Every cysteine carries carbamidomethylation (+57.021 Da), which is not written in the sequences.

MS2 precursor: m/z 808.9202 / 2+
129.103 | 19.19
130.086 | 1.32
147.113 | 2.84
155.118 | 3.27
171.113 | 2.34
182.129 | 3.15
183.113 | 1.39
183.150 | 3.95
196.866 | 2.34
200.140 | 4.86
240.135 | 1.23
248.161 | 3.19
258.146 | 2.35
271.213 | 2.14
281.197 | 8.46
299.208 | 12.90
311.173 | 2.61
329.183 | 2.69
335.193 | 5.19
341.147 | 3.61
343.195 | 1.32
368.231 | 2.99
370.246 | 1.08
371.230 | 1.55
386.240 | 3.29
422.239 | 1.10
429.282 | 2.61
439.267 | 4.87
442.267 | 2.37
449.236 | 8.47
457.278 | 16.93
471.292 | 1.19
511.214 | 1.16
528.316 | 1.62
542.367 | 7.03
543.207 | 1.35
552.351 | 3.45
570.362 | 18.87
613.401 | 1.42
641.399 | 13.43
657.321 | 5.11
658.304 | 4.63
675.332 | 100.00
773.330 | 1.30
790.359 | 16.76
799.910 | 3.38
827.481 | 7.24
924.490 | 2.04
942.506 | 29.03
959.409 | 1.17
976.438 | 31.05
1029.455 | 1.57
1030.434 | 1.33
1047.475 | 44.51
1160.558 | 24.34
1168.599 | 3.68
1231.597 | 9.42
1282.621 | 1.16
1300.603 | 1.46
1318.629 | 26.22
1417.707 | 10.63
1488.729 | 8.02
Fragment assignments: 675.33: y6 | 1047.48: y9 | 976.44: y8 | 942.51: b9 | 1318.63: y12 | 1160.56: y10 | 129.10: y1-H2O | 570.36: b6 | 457.28: b5 | 790.36: y7 | 641.40: b7 | 299.21: b3 | 1417.71: y13 | 1231.60: y11 | 449.24: y4 | 281.20: b3-H2O | 1488.73: y14 | 827.48: b8 | 542.37: a6 | 335.19: y3 | 657.32: y6-H2O | 439.27: b5-H2O | 200.14: b2 | 658.30: y6-NH3 | 1168.60: b11 | 341.15: int. PEN | 552.35: b6-H2O | 799.91: precursor-H2O++ | 386.24: b4 | 248.16: y2 | 182.13: b2-H2O | 368.23: b4-H2O | 147.11: y1 | 329.18: int. AVSA | 429.28: a5 | 258.15: int. AVS | 171.11: int. AV | 271.21: a3 | 924.49: b9-H2O | 371.23: int. VSAI | 613.40: a7 | 183.11: b2-NH3 | 343.20: int. SAIA | 130.09: y1-NH3 | 773.33: y7-NH3 | 240.14: int. AVS-H2O | 959.41: y8-NH3
Interpretation: KAVSAIAWDPENSTK (almost certain)
PTMs: none
Chemical formula: C71H113N19O24
Calculated monoisotopic mass: 1615.8206 Da
Precursor mass error: +3.3 ppm
Intensity explained: 95%
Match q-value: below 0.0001
From protein: Protein transport protein SEC31 (SMACR_06728, A0A8S8ZL78)
Protein positions: 207-221
Measured neutral mass: 1615.826 Da
Order not shown by the fragments: P10-E11

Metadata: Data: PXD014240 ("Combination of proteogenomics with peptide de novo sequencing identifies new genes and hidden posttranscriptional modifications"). Species of origin: Sordaria macrospora. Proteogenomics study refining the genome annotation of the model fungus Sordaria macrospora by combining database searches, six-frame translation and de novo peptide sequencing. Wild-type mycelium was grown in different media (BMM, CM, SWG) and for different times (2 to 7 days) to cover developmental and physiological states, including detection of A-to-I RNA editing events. Recorded for this sample: strain: R19027 (wild type); genotype: wild type; genome: PRJNA391581; material: mycelium; time: 7 days; medium: BMM liquid medium; method: trypsin digestion, pH 8. Enzyme: trypsin.